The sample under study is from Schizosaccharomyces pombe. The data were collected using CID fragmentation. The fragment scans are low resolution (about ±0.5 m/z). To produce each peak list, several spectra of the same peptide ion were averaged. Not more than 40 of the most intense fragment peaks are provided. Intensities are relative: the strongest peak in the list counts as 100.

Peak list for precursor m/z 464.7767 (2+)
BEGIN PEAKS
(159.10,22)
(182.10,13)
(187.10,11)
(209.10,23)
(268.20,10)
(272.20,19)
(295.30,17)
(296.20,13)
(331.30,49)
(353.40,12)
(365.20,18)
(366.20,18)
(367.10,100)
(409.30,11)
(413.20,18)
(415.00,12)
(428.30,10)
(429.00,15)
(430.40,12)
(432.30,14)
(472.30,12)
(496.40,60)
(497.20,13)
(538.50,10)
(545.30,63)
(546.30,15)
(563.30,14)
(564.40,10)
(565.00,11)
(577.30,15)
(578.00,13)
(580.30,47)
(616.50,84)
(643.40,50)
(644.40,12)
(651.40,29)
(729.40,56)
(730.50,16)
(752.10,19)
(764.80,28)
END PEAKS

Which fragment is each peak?
616.50 = y6 | 545.30 = y5 | 729.40 = y7 | 331.30 = y3 | 580.30 = b6-18 | 651.40 = b7-18 | 366.20 = b4-18 | 365.20 = y7^2 | 295.30 = b3-18 | 730.50 = y7 isotope | 546.30 = y5 isotope | 182.10 = b2-18 | 428.30 = y4-18

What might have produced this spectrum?
QAIAVDALK [high, 99%]

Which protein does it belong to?
Large ribosomal subunit protein bL9m (SPCC777.17c, Q9P801), residues 75 to 83.

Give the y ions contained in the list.
y3, y5, y6 and y7.

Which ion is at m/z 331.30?
m/z 331.30 represents y3, namely the last 3 residues (ALK), charge 1+.